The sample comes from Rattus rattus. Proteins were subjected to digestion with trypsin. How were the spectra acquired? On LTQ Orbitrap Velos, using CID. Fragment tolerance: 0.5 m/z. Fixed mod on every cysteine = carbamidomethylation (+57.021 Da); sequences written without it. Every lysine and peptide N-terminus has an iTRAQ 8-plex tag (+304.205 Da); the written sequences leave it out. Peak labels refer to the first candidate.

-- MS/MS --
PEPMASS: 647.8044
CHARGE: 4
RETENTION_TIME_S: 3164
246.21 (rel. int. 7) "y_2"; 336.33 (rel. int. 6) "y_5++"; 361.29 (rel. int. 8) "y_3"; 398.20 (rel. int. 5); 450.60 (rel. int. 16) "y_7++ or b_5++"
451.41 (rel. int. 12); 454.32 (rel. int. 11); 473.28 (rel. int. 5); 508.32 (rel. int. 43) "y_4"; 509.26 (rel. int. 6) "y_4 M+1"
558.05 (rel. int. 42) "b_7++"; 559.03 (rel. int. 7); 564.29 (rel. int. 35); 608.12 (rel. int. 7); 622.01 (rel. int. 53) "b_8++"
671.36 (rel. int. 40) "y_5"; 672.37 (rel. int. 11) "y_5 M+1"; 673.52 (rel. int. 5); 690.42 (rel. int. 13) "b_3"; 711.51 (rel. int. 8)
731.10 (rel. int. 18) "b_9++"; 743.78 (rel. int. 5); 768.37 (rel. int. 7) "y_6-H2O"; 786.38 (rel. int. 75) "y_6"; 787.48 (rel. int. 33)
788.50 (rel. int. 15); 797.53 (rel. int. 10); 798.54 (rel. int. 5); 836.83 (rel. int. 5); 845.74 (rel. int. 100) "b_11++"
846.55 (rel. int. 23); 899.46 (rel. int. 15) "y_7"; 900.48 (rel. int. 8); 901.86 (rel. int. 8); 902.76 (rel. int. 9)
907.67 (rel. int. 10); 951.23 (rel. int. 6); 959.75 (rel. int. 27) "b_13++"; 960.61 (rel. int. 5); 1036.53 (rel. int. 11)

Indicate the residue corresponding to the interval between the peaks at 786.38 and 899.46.
The step is 113.08; leucine or isoleucine (L/I) has residue mass 113.08 and matches it.

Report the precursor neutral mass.
The m/z less the proton mass (1.00728), all multiplied by 4, is 2587.188 Da.

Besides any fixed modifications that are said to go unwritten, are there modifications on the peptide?
Yes. Modification list: dioxidation on W9 and oxidation on M15.

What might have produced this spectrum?
THFPLDVQW(+31.99)NDLDYM(+15.99)DAR
Certainty: 90%

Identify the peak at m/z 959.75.
m/z 959.75 is identified as b_13++, representing the first 13 residues (THFPLDVQWNDLD), charge 2+.

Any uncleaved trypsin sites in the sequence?
None were missed.